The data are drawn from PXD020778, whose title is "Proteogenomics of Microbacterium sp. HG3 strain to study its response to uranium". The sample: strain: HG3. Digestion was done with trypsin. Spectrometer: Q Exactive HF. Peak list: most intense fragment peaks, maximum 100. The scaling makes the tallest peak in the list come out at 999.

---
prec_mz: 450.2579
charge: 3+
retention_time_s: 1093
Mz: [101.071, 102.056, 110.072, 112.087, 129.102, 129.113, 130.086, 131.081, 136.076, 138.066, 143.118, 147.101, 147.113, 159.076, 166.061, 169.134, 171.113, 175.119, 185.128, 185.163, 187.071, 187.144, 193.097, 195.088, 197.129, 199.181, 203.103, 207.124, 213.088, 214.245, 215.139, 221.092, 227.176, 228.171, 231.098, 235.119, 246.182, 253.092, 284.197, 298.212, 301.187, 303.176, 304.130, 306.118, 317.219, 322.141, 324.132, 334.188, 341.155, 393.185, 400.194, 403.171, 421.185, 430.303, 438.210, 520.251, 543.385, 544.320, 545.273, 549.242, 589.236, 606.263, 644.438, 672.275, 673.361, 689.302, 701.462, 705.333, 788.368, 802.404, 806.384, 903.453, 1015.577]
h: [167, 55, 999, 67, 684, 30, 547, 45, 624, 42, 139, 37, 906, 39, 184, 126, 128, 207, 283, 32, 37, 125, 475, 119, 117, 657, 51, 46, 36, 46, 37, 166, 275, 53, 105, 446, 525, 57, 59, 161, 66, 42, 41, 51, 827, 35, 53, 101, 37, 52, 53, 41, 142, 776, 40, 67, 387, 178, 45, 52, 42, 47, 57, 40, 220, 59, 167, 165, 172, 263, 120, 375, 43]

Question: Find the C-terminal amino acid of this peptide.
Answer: K = lysine.

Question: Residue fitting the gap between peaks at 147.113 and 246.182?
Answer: A gap of 99.069 fits valine (V), residue mass 99.068.

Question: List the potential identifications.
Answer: {"VPHGEQGTIIAVK": 0.99}

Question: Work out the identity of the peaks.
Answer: 101.071 is Q immonium, 102.056 is E immonium, 110.072 is H immonium, 129.102 is y1-H2O, 130.086 is y1-NH3, 131.081 is internal GT-CO, 143.118 is internal AV-CO, 147.113 is y1, 159.076 is internal GT, 169.134 is a2, 171.113 is internal AV, 185.128 is internal IA, 187.071 is internal GE, 187.144 is internal TI-CO, 195.088 is internal HG, 197.129 is b2, 207.124 is internal PH-CO, 215.139 is internal TI, 228.171 is y2-H2O, 235.119 is internal PH, 246.182 is y2, 298.212 is internal IIA, 306.118 is internal HGE-H2O, 317.219 is y3, 324.132 is internal HGE, 334.188 is b3, 421.185 is internal PHGE, 430.303 is y4, 520.251 is b5, 543.385 is y5, 549.242 is internal PHGEQ, 606.263 is internal PHGEQG, 644.438 is y6, 701.462 is y7, 705.333 is b7, 788.368 is b8-H2O, 806.384 is b8, 1015.577 is y10
Likely co-fragmented peptide: LLGYTEESRPGK (3+, m/z 450.57): 227.176 is b2, 284.197 is b3, 301.187 is y3, 544.320 is y5, 673.361 is y6, 802.404 is y7, 903.453 is y8